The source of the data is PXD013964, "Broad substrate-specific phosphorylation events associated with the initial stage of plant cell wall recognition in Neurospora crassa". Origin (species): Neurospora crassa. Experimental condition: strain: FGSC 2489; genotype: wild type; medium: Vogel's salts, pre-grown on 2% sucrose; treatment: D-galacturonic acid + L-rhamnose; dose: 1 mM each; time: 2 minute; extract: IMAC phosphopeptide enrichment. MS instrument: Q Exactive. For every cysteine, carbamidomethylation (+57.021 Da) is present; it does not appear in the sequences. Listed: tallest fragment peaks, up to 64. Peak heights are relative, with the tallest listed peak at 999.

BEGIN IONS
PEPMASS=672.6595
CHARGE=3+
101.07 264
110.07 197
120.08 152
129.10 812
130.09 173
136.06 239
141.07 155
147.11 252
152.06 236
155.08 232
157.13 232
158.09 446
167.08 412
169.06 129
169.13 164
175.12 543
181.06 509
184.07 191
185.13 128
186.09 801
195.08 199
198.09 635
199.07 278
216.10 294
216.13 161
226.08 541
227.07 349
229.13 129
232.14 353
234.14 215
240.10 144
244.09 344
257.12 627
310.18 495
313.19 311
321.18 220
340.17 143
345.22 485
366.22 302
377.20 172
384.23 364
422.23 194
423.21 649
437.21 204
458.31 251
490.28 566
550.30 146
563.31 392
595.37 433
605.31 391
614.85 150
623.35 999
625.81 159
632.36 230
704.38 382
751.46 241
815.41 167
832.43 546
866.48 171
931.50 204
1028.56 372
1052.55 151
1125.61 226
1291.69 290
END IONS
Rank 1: QDPSKAPS[Phospho]PPVQVDLAMR
ID confidence: fairly confident
Runners-up: QDPS[Phospho]KAPSPPVQVDLAMR (doubtful)
Localization is not certain.
Calculated monoisotopic mass: 2014.9547 Da | Precursor mass error: +1.0 ppm | Bonds covered: 10 of 17
Ions assigned, assuming the first:
175.12,y1 +R
377.20,y3 +AM
490.28,y4 +L
605.31,y5 +D
704.38,y6 +V
832.43,y7 +Q
931.50,y8 +V
1028.56,y9 +P
1125.61,y10 +P
563.31,y10++
244.09,b2 +QD
158.09,y1-NH3
815.41,y7-NH3
1291.69,y12-H3PO4
226.08,b2-H2O
227.07,b2-NH3
101.07,a1
216.10,a2
313.19,internal PSK
384.23,internal PSKA